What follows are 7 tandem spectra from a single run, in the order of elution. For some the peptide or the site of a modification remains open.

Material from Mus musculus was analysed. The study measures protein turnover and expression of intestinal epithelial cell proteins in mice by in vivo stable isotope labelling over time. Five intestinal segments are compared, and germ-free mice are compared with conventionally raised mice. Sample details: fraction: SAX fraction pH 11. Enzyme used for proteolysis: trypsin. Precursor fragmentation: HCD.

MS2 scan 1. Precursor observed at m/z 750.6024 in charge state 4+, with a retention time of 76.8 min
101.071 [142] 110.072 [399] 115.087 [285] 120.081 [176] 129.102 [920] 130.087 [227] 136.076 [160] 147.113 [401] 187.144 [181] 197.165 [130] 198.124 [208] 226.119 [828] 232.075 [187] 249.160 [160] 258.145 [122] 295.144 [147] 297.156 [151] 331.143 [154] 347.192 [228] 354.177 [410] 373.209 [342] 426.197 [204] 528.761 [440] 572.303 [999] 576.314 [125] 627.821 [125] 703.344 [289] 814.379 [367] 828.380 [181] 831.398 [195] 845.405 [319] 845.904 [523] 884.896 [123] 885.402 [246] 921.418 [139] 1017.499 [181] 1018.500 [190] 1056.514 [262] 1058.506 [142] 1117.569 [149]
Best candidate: KYLLNC[Carbamidomethyl]DNMRC[Carbamidomethyl]SVNATPQQMPQAEK as its M+3 isotope
Estimated probability: 55%
Lower-ranked matches: KYLLN[Deamidated]C[Carbamidomethyl]DNMRC[Carbamidomethyl]SVNATPQQMPQAEK as its M+2 isotope (prob. 15%); KYLLNC[Carbamidomethyl]DN[Deamidated]MRC[Carbamidomethyl]SVNATPQQMPQAEK as its M+2 isotope (prob. 10%); KYLLNC[Carbamidomethyl]DNMRC[Carbamidomethyl]SVN[Deamidated]ATPQQMPQAEK as its M+2 isotope (prob. 5%)
Observed mass: 2998.380 Da (M+3 peak)
Fragment annotation (first sequence):
101.071 [142][Imm-Q] 110.072 [399][unknown] 115.087 [285][unknown] 120.081 [176][unknown] 129.102 [920][y1-H2O] 130.087 [227][y1-NH3] 136.076 [160][Imm-Y] 147.113 [401][y1] 187.144 [181][unknown] 197.165 [130][unknown] 198.124 [208][unknown] 226.119 [828][unknown] 232.075 [187][unknown] 249.160 [160][unknown] 258.145 [122][y2-H2O] 295.144 [147][unknown] 297.156 [151][int PQA] 331.143 [154][unknown] 347.192 [228][y3] 354.177 [410][int PQQ] 373.209 [342][unknown] 426.197 [204][int PQAE] 528.761 [440][y9++] 572.303 [999][y5] 576.314 [125][unknown] 627.821 [125][unknown] 703.344 [289][y6] 814.379 [367][y7-NH3] 828.380 [181][unknown] 831.398 [195][y7] 845.405 [319][unknown] 845.904 [523][unknown] 884.896 [123][b14++] 885.402 [246][b14++ iso1] 921.418 [139][unknown] 1017.499 [181][unknown] 1018.500 [190][unknown] 1056.514 [262][y9] 1058.506 [142][unknown] 1117.569 [149][unknown]

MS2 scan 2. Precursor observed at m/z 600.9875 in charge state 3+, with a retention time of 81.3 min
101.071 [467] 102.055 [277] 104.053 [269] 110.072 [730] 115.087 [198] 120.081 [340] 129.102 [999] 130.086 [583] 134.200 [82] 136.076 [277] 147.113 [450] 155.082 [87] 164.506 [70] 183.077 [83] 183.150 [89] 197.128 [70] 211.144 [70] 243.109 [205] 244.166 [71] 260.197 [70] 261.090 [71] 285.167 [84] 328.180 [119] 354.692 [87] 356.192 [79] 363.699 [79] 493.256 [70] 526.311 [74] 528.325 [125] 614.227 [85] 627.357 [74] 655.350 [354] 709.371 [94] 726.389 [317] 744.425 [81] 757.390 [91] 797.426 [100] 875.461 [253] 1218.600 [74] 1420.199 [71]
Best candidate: QRQLEAAQMENQLLK as its M+1 isotope
Estimated probability: 99%
Lower-ranked matches: none
Observed mass: 1799.941 Da (M+1 peak) | Order not shown by the fragments: Q1-R2, Q3-L4, E10-L13
Fragment annotation:
101.071 [467][a1] 102.055 [277][Imm-E] 104.053 [269][Imm-M] 110.072 [730][unknown] 115.087 [198][unknown] 120.081 [340][unknown] 129.102 [999][y1-H2O] 130.086 [583][y1-NH3] 134.200 [82][unknown] 136.076 [277][unknown] 147.113 [450][y1] 155.082 [87][unknown] 164.506 [70][unknown] 183.077 [83][unknown] 183.150 [89][unknown] 197.128 [70][unknown] 211.144 [70][unknown] 243.109 [205][int NQ] 244.166 [71][unknown] 260.197 [70][y2] 261.090 [71][int ME] 285.167 [84][b2] 328.180 [119][b5++] 354.692 [87][b6-H2O++] 356.192 [79][int NQL] 363.699 [79][b6++] 493.256 [70][y8-H2O++] 526.311 [74][b4] 528.325 [125][unknown] 614.227 [85][unknown] 627.357 [74][a5] 655.350 [354][b5] 709.371 [94][unknown] 726.389 [317][b6] 744.425 [81][y6] 757.390 [91][unknown] 797.426 [100][b7] 875.461 [253][y7] 1218.600 [74][unknown] 1420.199 [71][unknown]

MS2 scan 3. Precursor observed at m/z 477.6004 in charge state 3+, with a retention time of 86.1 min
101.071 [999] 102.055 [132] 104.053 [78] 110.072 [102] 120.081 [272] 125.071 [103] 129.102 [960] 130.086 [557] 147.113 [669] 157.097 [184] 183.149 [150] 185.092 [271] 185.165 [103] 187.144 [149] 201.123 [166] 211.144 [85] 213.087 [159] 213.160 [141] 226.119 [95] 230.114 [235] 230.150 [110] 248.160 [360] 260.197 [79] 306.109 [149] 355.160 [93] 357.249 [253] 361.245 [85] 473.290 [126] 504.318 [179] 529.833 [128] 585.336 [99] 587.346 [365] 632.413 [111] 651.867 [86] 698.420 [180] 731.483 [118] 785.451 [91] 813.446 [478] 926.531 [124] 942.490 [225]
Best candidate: NPQEMVVKFPIK as its M+1 isotope
Estimated probability: 85%
Lower-ranked matches: N[Deamidated]PQEMVVKFPIK (prob. 15%)
Observed mass: 1429.779 Da (M+1 peak) | Order not shown by the fragments: N1-V6
Fragment annotation (first sequence):
101.071 [999][Imm-Q] 102.055 [132][Imm-E] 104.053 [78][Imm-M] 110.072 [102][unknown] 120.081 [272][Imm-F] 125.071 [103][unknown] 129.102 [960][y1-H2O] 130.086 [557][y1-NH3] 147.113 [669][y1] 157.097 [184][unknown] 183.149 [150][unknown] 185.092 [271][unknown] 185.165 [103][unknown] 187.144 [149][unknown] 201.123 [166][unknown] 211.144 [85][unknown] 213.087 [159][unknown] 213.160 [141][unknown] 226.119 [95][unknown] 230.114 [235][unknown] 230.150 [110][unknown] 248.160 [360][unknown] 260.197 [79][y2] 306.109 [149][unknown] 355.160 [93][int PQE] 357.249 [253][y3] 361.245 [85][unknown] 473.290 [126][unknown] 504.318 [179][y4] 529.833 [128][unknown] 585.336 [99][unknown] 587.346 [365][unknown] 632.413 [111][y5] 651.867 [86][unknown] 698.420 [180][unknown] 731.483 [118][y6] 785.451 [91][unknown] 813.446 [478][unknown] 926.531 [124][unknown] 942.490 [225][unknown]

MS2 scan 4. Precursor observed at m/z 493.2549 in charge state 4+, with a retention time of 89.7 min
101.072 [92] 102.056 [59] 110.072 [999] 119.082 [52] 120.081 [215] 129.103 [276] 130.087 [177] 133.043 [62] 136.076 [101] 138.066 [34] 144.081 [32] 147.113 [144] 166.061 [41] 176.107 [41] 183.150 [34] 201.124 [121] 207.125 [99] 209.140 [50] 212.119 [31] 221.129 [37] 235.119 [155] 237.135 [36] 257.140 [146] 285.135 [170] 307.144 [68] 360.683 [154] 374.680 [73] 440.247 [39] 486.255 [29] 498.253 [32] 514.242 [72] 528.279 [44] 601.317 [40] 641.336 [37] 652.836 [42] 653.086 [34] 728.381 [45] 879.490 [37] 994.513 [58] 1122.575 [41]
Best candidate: HFTQPHVQDFVRAVC[Carbamidomethyl]K as its M+1 isotope
Estimated probability: 99%
Lower-ranked matches: none
Observed mass: 1968.990 Da (M+1 peak) | Order not shown by the fragments: H1-F2, T3-Q4, P5-H6, F10-R12, A13-V14
Fragment annotation:
101.072 [92][Imm-Q] 102.056 [59][unknown] 110.072 [999][Imm-H] 119.082 [52][unknown] 120.081 [215][Imm-F] 129.103 [276][y1-H2O] 130.087 [177][y1-NH3] 133.043 [62][Imm-C(cam)] 136.076 [101][unknown] 138.066 [34][unknown] 144.081 [32][unknown] 147.113 [144][y1] 166.061 [41][unknown] 176.107 [41][unknown] 183.150 [34][unknown] 201.124 [121][unknown] 207.125 [99][int PH-CO] 209.140 [50][int HV-CO] 212.119 [31][unknown] 221.129 [37][unknown] 235.119 [155][int PH] 237.135 [36][int HV] 257.140 [146][a2] 285.135 [170][b2] 307.144 [68][y2] 360.683 [154][unknown] 374.680 [73][b6++] 440.247 [39][y7++] 486.255 [29][unknown] 498.253 [32][b12+++] 514.242 [72][b4] 528.279 [44][unknown] 601.317 [40][unknown] 641.336 [37][unknown] 652.836 [42][unknown] 653.086 [34][unknown] 728.381 [45][y12++] 879.490 [37][y7] 994.513 [58][y8] 1122.575 [41][y9]

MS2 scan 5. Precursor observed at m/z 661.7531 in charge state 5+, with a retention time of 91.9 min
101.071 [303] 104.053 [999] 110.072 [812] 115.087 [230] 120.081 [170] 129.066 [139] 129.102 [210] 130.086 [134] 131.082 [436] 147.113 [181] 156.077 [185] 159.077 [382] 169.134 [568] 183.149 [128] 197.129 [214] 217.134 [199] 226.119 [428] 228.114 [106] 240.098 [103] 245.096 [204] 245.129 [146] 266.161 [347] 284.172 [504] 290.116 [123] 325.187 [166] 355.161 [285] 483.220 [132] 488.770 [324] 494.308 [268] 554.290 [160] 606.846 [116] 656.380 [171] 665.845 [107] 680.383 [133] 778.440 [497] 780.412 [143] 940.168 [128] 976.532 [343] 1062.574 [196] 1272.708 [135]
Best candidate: SAMPVQQARPAQPQEQPFVSSRFLQPIHK as its M+2 isotope
Estimated probability: 90%
Lower-ranked matches: none
Observed mass: 3303.729 Da (M+2 peak) | Order not shown by the fragments: S1-A2, P4-Q16, P17-F18, S20-Q25, P26-I27
Fragment annotation:
101.071 [303][Imm-Q] 104.053 [999][Imm-M] 110.072 [812][Imm-H] 115.087 [230][unknown] 120.081 [170][Imm-F] 129.066 [139][unknown] 129.102 [210][y1-H2O] 130.086 [134][y1-NH3] 131.082 [436][a2] 147.113 [181][y1] 156.077 [185][unknown] 159.077 [382][b2] 169.134 [568][int PV-CO] 183.149 [128][unknown] 197.129 [214][int PV] 217.134 [199][int PF-CO] 226.119 [428][int QP] 228.114 [106][unknown] 240.098 [103][unknown] 245.096 [204][unknown] 245.129 [146][int PF] 266.161 [347][y2-H2O] 284.172 [504][y2] 290.116 [123][b3] 325.187 [166][int PVQ] 355.161 [285][int PQE] 483.220 [132][int QPQE] 488.770 [324][unknown] 494.308 [268][y4] 554.290 [160][unknown] 606.846 [116][y10++] 656.380 [171][y11++] 665.845 [107][unknown] 680.383 [133][int PVQQAR] 778.440 [497][y13++] 780.412 [143][unknown] 940.168 [128][unknown] 976.532 [343][unknown] 1062.574 [196][unknown] 1272.708 [135][unknown]

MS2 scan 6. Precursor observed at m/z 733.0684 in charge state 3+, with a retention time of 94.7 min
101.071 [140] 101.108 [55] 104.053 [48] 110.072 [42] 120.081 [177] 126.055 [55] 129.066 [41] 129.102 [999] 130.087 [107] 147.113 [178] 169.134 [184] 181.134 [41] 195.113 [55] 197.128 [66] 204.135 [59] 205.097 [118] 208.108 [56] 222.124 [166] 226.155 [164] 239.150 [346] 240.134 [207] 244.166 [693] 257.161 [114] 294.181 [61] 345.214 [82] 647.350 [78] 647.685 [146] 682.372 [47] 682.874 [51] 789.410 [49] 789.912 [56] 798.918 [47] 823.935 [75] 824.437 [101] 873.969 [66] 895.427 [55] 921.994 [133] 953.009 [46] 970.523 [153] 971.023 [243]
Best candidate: KQPPVSLLRPLC[Carbamidomethyl]ETMTTPK as its M+1 isotope
Estimated probability: 90%
Lower-ranked matches: none
Observed mass: 2196.183 Da (M+1 peak) | Order not shown by the fragments: K1-Q2, P4-V5, S6-T16
Fragment annotation:
101.071 [140][Imm-Q] 101.108 [55][a1] 104.053 [48][Imm-M] 110.072 [42][unknown] 120.081 [177][b2-H2O++] 126.055 [55][unknown] 129.066 [41][unknown] 129.102 [999][y1-H2O] 130.087 [107][y1-NH3] 147.113 [178][y1] 169.134 [184][int PV-CO] 181.134 [41][unknown] 195.113 [55][int PP] 197.128 [66][int PV] 204.135 [59][unknown] 205.097 [118][unknown] 208.108 [56][unknown] 222.124 [166][unknown] 226.155 [164][y2-H2O] 239.150 [346][b2-H2O] 240.134 [207][b2-NH3] 244.166 [693][y2] 257.161 [114][b2] 294.181 [61][int PPV] 345.214 [82][y3] 647.350 [78][y17+++] 647.685 [146][y17+++ iso1] 682.372 [47][unknown] 682.874 [51][unknown] 789.410 [49][unknown] 789.912 [56][unknown] 798.918 [47][unknown] 823.935 [75][y14++] 824.437 [101][y14++ iso1] 873.969 [66][unknown] 895.427 [55][unknown] 921.994 [133][y16++] 953.009 [46][unknown] 970.523 [153][y17++] 971.023 [243][y17++ iso1]

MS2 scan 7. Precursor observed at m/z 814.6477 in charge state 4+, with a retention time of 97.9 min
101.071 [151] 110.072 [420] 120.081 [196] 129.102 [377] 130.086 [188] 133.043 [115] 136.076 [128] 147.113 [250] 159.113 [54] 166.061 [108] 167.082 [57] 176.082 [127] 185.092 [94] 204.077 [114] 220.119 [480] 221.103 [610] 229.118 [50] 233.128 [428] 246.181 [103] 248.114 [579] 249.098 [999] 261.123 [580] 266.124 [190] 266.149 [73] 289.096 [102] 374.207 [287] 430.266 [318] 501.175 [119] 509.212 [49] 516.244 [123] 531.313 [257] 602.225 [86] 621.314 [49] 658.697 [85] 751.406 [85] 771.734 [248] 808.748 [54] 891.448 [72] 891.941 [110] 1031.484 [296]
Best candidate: QHPYLFSQC[Carbamidomethyl]QAIHC[Carbamidomethyl]RAILPC[Carbamidomethyl]QDTPSVK as its M+1 isotope
Estimated probability: 90%
Lower-ranked matches: none
Observed mass: 3254.562 Da (M+1 peak) | Order not shown by the fragments: Q1-H2, P3-I12, H13-L18, P19-D22, P24-S25
Fragment annotation:
101.071 [151][a1] 110.072 [420][Imm-H] 120.081 [196][Imm-F] 129.102 [377][y1-H2O] 130.086 [188][y1-NH3] 133.043 [115][Imm-C(cam)] 136.076 [128][Imm-Y] 147.113 [250][y1] 159.113 [54][unknown] 166.061 [108][unknown] 167.082 [57][int PS-H2O] 176.082 [127][unknown] 185.092 [94][int PS] 204.077 [114][unknown] 220.119 [480][unknown] 221.103 [610][unknown] 229.118 [50][unknown] 233.128 [428][int PY-CO] 246.181 [103][y2] 248.114 [579][b2-H2O] 249.098 [999][b2-NH3] 261.123 [580][int PY] 266.124 [190][b2] 266.149 [73][unknown] 289.096 [102][int QC[Carbamidomethyl]] 374.207 [287][int PYL] 430.266 [318][y4] 501.175 [119][int PC[Carbamidomethyl]QD] 509.212 [49][b4-NH3] 516.244 [123][y9++] 531.313 [257][y5] 602.225 [86][int PC[Carbamidomethyl]QDT] 621.314 [49][b5-H2O] 658.697 [85][unknown] 751.406 [85][unknown] 771.734 [248][unknown] 808.748 [54][unknown] 891.448 [72][y15++] 891.941 [110][unknown] 1031.484 [296][y9]